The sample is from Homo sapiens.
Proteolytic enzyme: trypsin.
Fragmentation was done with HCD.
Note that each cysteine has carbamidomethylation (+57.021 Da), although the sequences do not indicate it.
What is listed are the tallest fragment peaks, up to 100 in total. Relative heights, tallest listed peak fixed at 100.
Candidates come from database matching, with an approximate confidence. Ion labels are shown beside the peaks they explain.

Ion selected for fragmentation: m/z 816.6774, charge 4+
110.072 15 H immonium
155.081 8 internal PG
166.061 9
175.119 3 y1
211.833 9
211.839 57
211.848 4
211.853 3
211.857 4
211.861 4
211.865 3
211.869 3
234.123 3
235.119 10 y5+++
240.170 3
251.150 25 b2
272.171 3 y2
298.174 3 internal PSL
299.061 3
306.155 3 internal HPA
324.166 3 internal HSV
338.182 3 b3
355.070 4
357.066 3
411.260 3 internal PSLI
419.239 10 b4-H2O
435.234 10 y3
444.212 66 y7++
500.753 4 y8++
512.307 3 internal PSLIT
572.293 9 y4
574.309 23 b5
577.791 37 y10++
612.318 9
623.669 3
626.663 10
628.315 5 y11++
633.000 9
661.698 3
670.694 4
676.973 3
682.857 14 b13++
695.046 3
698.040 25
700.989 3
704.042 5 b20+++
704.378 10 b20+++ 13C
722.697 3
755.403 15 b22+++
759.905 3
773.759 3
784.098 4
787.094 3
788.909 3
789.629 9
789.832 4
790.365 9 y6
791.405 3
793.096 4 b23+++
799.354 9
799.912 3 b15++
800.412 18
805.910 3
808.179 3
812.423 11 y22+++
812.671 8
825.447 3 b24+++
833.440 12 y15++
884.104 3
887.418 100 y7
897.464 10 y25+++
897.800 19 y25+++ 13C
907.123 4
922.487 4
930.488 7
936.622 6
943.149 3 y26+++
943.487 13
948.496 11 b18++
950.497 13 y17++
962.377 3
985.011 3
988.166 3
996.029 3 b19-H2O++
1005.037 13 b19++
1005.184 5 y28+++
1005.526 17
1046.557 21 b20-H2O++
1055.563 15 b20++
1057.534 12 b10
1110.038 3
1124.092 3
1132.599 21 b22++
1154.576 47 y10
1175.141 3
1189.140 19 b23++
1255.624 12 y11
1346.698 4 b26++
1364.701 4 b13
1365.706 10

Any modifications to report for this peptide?
No, none to report.

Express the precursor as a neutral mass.
A neutral mass of 3262.680 Da follows from (m/z − 1.00728) × 4.

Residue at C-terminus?
Arginine, R.

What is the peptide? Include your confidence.
LHSVHPASLDGHLPHPSLITPGLPSMHYPR (99%)

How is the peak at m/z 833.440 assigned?
m/z 833.440 = y15++; the last 15 residues (PSLITPGLPSMHYPR), charge 2+.

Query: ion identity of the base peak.
You are looking at y7 at m/z 887.418, which corresponds to the last 7 residues (PSMHYPR), charge 1+.

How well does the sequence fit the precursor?
m/z (calc) = 816.6778; error = -0.5 ppm.

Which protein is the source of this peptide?
Autism susceptibility gene 2 protein (AUTS2, Q8WXX7), residues 1167 to 1196.